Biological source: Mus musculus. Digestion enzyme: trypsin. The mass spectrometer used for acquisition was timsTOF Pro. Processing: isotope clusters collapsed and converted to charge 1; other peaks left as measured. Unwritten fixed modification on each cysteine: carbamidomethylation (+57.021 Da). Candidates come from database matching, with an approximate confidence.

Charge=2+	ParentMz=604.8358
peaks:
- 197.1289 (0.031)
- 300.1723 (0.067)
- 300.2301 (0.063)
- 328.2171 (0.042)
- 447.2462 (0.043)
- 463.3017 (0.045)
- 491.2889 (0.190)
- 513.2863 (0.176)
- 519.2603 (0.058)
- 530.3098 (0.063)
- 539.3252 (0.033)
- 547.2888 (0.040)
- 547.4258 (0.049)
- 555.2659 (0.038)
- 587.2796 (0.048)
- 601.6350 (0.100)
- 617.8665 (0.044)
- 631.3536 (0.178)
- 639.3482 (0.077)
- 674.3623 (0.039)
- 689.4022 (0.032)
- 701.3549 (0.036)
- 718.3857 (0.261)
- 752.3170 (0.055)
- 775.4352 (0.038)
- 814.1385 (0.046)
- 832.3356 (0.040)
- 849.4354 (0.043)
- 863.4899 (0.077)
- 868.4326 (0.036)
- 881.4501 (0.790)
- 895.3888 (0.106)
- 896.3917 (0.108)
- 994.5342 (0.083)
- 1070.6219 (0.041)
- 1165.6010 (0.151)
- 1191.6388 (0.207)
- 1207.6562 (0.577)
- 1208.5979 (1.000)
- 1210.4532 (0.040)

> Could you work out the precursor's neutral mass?
Neutral mass: 1207.657 Da; formula: (m/z − 1.00728) × 2.

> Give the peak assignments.
530.3098 is y5, 631.3536 is y6, 718.3857 is y7, 881.4501 is y8, 994.5342 is y9, 491.2889 is b3, 863.4899 is b7, 701.3549 is y7-NH3, 300.2301 is a2

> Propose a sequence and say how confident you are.
K(+86.04)IYSTLAGNR [high]